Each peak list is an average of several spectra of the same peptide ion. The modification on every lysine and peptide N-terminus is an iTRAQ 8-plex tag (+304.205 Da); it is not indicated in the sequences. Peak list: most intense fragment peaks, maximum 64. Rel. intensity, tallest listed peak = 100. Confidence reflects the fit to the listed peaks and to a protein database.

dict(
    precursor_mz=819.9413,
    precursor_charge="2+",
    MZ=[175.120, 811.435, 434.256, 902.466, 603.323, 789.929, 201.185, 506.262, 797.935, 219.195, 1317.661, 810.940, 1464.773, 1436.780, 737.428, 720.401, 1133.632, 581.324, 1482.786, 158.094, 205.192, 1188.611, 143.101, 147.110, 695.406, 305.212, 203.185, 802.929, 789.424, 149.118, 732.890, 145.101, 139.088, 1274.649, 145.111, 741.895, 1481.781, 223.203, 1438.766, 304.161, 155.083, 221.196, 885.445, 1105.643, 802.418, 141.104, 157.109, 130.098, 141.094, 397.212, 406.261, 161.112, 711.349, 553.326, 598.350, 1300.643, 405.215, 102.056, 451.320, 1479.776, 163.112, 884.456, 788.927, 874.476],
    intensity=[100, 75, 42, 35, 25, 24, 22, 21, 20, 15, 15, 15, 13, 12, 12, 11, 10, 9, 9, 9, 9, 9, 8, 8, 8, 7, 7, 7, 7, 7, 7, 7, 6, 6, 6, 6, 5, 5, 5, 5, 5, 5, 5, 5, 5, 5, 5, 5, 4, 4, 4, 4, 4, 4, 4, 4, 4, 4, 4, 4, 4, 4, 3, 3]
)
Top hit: EFRPGIETTER (prob. 0.99)
Modified residues: only the fixed ones | Chemical formula: C64[13C]7H115N20[15N]O23 | Monoisotopic mass: 1637.8680 Da | Bonds covered: 7 of 10 | Protein: Glycerol kinase (glpK, P0A6F3) | Protein positions: 470-480 | Protein's organism: Escherichia coli | Order taken from the database: P4-E7
Ion assignments: 102.056 is immonium E | 155.083 is int. PG | 157.109 is y1-H2O | 158.094 is y1-NH3 | 175.120 is y1 | 304.161 is y2 | 305.212 is tag ion | 397.212 is int. PGIE | 405.215 is y3 | 406.261 is a1 | 434.256 is b1 | 506.262 is y4 | 553.326 is a2 | 581.324 is b2 | 603.323 is y10(2+) | 720.401 is b3-NH3 | 732.890 is b10(2+) | 737.428 is b3 | 810.940 is precursor-H2O(2+) | 811.435 is precursor-NH3(2+) | 874.476 is b5-NH3 | 884.456 is y8-H2O | 885.445 is y8-NH3 | 902.466 is y8 | 1105.643 is a7 | 1133.632 is b7 | 1188.611 is y10-NH3 | 1436.780 is a10 | 1464.773 is b10

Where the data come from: Sample from Escherichia coli. Peptide fragmentation: HCD.